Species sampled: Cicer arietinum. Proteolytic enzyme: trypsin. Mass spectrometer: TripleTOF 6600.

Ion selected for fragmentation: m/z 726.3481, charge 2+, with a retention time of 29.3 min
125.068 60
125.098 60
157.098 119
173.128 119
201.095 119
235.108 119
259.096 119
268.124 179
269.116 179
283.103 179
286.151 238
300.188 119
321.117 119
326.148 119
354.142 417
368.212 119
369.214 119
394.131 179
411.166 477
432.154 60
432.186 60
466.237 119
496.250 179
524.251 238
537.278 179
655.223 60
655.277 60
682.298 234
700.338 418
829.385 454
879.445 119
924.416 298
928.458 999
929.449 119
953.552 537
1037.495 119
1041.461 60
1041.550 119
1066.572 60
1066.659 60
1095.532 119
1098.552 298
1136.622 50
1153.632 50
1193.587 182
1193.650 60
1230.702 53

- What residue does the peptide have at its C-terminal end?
  Arginine (R)

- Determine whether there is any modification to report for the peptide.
  Yes, it bears cyclisation to pyroglutamate on the N-terminus.

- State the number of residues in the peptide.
  Residues: 13.

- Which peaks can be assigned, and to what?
  * 466.237 = y3 +YQR
* 537.278 = y4 +A
* 700.338 = y5 +Y
* 829.385 = y6 +E
* 928.458 = y7 +V
* 1041.550 = y8 +I
* 1098.552 = y9 +G
* 283.103 = b3 +(-17.03)-QGN
* 354.142 = b4 +A
* 411.166 = b5 +G
* 524.251 = b6 +I
* 286.151 = y2-NH3
* 394.131 = b5-NH3
* 326.148 = a4
* 496.250 = a6
* 235.108 = int YA

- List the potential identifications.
  1. (-17.03)-QGNAGIVEYAYQR 0.99

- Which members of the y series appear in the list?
  y3, y4, y5, y6, y7, y8 and y9.

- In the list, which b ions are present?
  b3, b4, b5 and b6.

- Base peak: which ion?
  m/z: 928.458 | Ion: y7 | Description: the last 7 residues (VEYAYQR), charge 1+

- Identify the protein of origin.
  Coatomer subunit alpha (LOC101491480, A0A1S2YNG9), residues 690 to 702; number of other genes with the same peptide: 1.